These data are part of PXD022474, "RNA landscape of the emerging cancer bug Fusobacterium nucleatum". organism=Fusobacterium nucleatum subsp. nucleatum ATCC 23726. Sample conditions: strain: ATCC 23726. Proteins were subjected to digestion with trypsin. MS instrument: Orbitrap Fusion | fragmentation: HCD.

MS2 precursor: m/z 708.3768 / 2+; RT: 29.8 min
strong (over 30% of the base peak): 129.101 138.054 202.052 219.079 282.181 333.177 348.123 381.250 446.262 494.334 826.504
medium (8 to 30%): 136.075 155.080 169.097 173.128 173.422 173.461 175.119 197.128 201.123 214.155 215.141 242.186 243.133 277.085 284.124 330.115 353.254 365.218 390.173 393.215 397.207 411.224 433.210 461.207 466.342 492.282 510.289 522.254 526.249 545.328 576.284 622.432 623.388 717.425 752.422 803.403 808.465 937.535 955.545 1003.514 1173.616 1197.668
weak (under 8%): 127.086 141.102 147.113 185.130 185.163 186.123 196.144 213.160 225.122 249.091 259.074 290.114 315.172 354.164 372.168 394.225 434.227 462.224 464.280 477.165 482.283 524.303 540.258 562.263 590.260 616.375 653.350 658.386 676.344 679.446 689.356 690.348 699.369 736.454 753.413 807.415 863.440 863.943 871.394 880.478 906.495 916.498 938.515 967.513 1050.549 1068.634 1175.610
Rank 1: AM[Oxidation]EIEPALVLKGE [99%]
Chemical formula: C62H106N14O21S
Calculated monoisotopic mass: 1414.7378 Da
Precursor mass error: +0.9 ppm
Matched intensity: 43%
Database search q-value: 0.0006
Species: Fusobacterium nucleatum
Observed mass: 1414.739 Da
Order not shown by the fragments: A1-M2, P6-L8, K11-E13
Assigned peaks:
m/z 333.18: y_3 +KGE
m/z 446.26: y_4 +L
m/z 545.33: y_5 +V
m/z 826.50: y_8 +PAL
m/z 955.55: y_9 +E
m/z 1068.63: y_10 +I
m/z 1197.67: y_11 +E
m/z 219.08: b_2 +AM[Oxidation]
m/z 348.12: b_3 +E
m/z 461.21: b_4 +I
m/z 937.54: y_9-H2O
m/z 938.52: y_9-NH3
m/z 155.08: b_2-CH4SO
m/z 284.12: b_3-CH4SO
m/z 330.12: b_3-H2O
m/z 397.21: b_4-CH4SO
m/z 526.25: b_5-CH4SO
m/z 906.50: b_9-CH4SO
m/z 433.21: a_4
m/z 699.37: p-H2O^2
m/z 282.18: int. PAL
m/z 381.25: int. PALV
m/z 411.22: int. IEPA
m/z 494.33: int. PALVL
m/z 622.43: int. PALVLK